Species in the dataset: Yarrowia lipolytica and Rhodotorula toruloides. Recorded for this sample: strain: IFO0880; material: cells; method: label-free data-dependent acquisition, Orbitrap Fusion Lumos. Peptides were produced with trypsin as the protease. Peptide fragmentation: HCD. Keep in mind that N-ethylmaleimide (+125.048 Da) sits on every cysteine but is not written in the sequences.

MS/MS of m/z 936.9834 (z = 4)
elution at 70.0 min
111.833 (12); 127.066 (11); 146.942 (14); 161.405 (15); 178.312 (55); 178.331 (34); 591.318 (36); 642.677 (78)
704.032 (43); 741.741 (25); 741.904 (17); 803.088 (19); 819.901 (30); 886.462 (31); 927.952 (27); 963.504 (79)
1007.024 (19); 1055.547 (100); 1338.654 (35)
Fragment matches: 886.462 y18++, 591.318 y18+++, 963.504 y20++, 642.677 y20+++, 1007.024 y21++, 1055.547 y22++, 704.032 y22+++, 741.741 y23+++, 803.088 y25+++, 1338.654 b13
Candidate sequences:
  DLNTSLQSHGVSVPSLPSPGPPPPIPPRPSSSSPSSGK (tentative, 60%)